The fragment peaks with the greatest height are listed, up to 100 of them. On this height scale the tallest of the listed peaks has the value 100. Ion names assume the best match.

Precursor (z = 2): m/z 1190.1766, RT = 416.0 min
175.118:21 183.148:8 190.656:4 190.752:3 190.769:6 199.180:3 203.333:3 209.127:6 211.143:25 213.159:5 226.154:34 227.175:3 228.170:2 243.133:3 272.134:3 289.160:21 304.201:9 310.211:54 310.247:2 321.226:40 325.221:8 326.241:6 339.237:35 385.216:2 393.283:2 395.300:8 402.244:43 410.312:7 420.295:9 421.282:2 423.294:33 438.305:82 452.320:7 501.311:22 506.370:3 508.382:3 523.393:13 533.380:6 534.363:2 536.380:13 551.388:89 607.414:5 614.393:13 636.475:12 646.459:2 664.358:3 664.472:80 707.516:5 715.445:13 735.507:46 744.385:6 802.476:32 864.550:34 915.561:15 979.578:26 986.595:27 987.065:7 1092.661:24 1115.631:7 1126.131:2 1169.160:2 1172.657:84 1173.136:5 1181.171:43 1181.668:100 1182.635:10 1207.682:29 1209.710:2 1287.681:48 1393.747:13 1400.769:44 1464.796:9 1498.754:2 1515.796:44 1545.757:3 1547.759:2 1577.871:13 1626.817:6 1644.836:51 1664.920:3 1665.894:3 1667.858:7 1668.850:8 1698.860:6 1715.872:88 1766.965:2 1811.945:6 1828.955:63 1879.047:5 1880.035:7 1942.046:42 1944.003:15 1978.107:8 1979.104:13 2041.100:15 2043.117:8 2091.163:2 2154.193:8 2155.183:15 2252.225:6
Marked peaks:
mz,ion
175.118,y1
289.160,y2
402.244,y3
501.311,y4
614.393,y5
715.445,y6
802.476,y7
915.561,y8
986.595,y9
1115.631,y10
1172.657,y11
1287.681,y12
1400.769,y13
1515.796,y14
1644.836,y15
1715.872,y16
1828.955,y17
1942.046,y18
2041.100,y19
2154.193,y20
1126.131,y21++
226.154,b2
339.237,b3
438.305,b4
551.388,b5
664.472,b6
735.507,b7
864.550,b8
979.578,b9
1092.661,b10
1207.682,b11
1393.747,b13
1464.796,b14
1577.871,b15
1879.047,b18
1978.107,b19
272.134,y2-NH3
385.216,y3-NH3
1498.754,y14-NH3
1626.817,y15-H2O
1698.860,y16-NH3
1811.945,y17-NH3
209.127,b2-NH3
321.226,b3-H2O
420.295,b4-H2O
421.282,b4-NH3
533.380,b5-H2O
534.363,b5-NH3
646.459,b6-H2O
410.312,a4
523.393,a5
636.475,a6
707.516,a7
1181.171,precursor-H2O++
1181.668,precursor-NH3++
183.148,internal PL-CO
199.180,internal II-CO
211.143,internal PL
213.159,internal LV
227.175,internal II
310.211,internal PLV
326.241,internal LVI
423.294,internal PLVI
536.380,internal PLVII
607.414,internal PLVIIA
1880.035,b18 iso1
1979.104,b19 iso1
2155.183,y20 iso1
Leading candidate: KPLVIIAEDIDGEALSTLVLNR
Estimated probability: 0.99
Modifications: none | Formula: C106H183N27O34 | Precursor mass error: -1.4 ppm | Share of listed intensity explained: 92% | Protein: Heat shock protein 60 (TRIADDRAFT_54071, B3RR11) | Residues: 270-291 | Precursor neutral mass: 2378.339 Da | Order not fixed by the main ion series: none

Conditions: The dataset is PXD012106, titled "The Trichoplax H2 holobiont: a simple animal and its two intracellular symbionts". The sample was taken from Trichoplax sp. H2. Recorded for this sample: material: whole animals. enzyme=trypsin. How were the spectra acquired? On Q Exactive, using HCD.